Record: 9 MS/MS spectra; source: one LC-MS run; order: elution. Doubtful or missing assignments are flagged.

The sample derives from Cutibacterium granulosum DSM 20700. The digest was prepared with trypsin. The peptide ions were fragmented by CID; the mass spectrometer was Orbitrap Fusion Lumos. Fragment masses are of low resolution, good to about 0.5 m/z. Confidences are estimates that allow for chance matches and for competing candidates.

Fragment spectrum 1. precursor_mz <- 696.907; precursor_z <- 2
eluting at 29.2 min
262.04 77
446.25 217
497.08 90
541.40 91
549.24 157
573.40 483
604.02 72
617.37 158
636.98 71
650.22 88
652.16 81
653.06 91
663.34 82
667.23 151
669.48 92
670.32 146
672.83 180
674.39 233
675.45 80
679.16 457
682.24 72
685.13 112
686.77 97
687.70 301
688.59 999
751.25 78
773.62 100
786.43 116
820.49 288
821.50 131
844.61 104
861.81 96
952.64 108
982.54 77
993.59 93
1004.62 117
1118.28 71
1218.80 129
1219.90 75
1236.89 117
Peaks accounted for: y5 = 573.40, y7 = 773.62, y8 = 844.61, y12 = 1236.89, b8 = 820.49, b10 = 1004.62, b12 = 1218.80, b7-17 = 674.39, precursor-18(2+) = 687.70, b7-17+i = 675.45, b8+i = 821.50, b12+i = 1219.90
Likeliest peptide: RAAIHAAEALLTR (confidence 0.90)
Calculated monoisotopic mass: 1391.7997 Da
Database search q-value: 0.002
Protein's organism: Cutibacterium granulosum

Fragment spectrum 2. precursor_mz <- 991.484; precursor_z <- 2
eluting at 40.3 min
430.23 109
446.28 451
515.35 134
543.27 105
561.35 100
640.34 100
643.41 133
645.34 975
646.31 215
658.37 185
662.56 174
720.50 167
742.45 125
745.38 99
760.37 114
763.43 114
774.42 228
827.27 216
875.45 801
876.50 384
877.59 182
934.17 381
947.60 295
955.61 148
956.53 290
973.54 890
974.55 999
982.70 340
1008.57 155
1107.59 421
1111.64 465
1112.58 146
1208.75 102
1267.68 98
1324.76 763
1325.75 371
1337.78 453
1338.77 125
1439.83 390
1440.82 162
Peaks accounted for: none made
Likeliest peptide: no peptide assigned

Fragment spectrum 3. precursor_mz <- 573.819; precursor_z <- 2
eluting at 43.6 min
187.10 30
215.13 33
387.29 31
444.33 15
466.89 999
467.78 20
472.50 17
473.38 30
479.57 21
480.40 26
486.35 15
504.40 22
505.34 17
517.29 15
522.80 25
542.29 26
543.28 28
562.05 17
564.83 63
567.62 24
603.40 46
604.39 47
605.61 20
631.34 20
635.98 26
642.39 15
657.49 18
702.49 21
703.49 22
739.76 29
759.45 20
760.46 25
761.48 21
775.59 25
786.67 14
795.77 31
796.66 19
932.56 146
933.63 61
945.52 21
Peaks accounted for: y5 = 631.34, y8 = 932.56, y8(2+) = 466.89, b2 = 215.13, b6 = 603.40, y6-18 = 760.46, a2 = 187.10, a7 = 703.49, precursor-18(2+) = 564.83, y8+i = 933.63
Likeliest peptide: TIPGFSQLQR (confidence 0.50)

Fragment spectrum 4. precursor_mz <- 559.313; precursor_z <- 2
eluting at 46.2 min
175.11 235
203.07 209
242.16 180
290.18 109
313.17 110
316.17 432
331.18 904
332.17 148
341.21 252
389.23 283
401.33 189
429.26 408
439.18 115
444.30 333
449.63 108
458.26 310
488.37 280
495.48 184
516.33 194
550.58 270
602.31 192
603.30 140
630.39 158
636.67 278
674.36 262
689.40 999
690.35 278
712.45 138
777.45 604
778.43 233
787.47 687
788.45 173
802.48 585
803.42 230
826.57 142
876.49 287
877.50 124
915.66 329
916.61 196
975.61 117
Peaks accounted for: y3 = 331.18, y4 = 444.30, y6 = 630.39, y6(2+) = 316.17, y7 = 777.45, y7(2+) = 389.23, y8 = 876.49, y9 = 975.61, b3 = 242.16, b4 = 341.21, b7 = 674.36, b8 = 787.47, y3-18 or a4 = 313.17, b5 or y9(2+) = 488.37, precursor-18(2+) = 550.58, y7+i = 778.43, b8+i = 788.45, y8+i = 877.50
Likeliest peptide: AAVVFDALPSK (confidence 0.85)
Calculated monoisotopic mass: 1116.6179 Da
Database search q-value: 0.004
Protein's organism: Cutibacterium granulosum

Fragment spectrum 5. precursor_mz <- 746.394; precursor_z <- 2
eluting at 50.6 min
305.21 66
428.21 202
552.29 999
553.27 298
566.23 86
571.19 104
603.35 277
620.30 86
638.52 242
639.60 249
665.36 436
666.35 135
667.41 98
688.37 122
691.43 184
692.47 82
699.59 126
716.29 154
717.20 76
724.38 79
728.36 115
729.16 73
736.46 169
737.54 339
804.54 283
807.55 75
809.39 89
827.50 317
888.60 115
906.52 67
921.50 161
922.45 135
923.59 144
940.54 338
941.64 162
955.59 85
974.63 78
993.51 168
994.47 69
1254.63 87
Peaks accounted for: y5 = 552.29, y6 = 665.36, y7 = 736.46, y8 = 807.55, y9 = 921.50, b6 = 571.19, b9 = 827.50, b10 = 940.54, b9-18 = 809.39, b10-17 = 923.59, precursor-18(2+) = 737.54, y6+i = 666.35, b10+i = 941.64
Likeliest peptide: ASVEAINAALPVEAH (confidence 0.99)
Calculated monoisotopic mass: 1490.7729 Da
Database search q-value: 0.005
Protein's organism: Cutibacterium granulosum

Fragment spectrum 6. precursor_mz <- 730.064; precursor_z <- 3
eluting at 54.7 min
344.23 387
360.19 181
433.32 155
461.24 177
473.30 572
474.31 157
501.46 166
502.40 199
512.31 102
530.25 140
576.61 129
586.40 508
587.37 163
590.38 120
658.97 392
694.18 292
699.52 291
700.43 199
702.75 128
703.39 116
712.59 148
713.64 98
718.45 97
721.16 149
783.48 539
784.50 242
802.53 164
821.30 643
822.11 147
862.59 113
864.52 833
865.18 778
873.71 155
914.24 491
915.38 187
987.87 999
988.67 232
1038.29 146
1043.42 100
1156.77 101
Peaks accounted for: y14(2+) = 821.30, y15(2+) = 864.52, y16(2+) = 914.24, y17(2+) = 987.87, y17(3+) = 658.97, y18(2+) = 1038.29, b4 = 461.24, b3-18 = 344.23, b5-18 = 530.25, a4 = 433.32
Likeliest peptide: LTFVSPDTTHLHHLIESIK (confidence 0.90)
Calculated monoisotopic mass: 2187.1688 Da
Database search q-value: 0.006

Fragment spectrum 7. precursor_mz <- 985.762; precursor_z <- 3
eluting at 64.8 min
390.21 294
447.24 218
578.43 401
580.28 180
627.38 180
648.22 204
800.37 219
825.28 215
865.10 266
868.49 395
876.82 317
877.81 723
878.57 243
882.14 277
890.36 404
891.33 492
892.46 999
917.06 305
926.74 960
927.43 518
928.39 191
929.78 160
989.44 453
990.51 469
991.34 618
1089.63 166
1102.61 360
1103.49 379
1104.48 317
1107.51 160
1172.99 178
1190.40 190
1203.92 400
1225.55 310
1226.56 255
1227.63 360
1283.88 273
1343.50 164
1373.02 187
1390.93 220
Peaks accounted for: none made
Likeliest peptide: none found

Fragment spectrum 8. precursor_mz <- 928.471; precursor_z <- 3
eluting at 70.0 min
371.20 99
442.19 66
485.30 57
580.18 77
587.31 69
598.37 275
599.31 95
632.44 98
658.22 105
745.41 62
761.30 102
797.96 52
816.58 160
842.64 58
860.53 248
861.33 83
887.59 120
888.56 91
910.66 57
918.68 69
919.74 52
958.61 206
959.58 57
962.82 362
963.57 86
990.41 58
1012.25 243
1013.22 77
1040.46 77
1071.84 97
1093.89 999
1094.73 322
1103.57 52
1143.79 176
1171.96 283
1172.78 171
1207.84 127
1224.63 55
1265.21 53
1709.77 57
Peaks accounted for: y11(2+) = 658.22, y16(2+) = 962.82, y17(2+) = 1012.25, y20(2+) = 1171.96, b4 = 371.20, b5 = 442.19, b8 = 761.30, b9 = 860.53, b12-18(2+) = 587.31, y5 or b7 = 598.37, y18(2+) or b20(2+) = 1093.89, b9+i = 861.33
Likeliest peptide: LAADAGVYVPSFYDVEYLPDGPIRR (confidence 0.90)
Calculated monoisotopic mass: 2782.3966 Da
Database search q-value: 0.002

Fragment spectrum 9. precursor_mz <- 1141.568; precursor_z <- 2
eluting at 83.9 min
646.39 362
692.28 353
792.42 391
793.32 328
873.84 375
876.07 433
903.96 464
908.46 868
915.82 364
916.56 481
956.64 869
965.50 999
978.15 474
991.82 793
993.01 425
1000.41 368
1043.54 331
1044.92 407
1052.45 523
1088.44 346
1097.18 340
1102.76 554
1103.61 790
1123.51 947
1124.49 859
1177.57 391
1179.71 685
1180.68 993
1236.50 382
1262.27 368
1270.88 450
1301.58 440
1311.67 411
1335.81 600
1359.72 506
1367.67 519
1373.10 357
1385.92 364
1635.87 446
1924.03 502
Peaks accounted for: y9 = 1043.54, b9 = 908.46
Likeliest peptide: AHVEADVADM(ox)IARGIDVEQAR (confidence 0.55)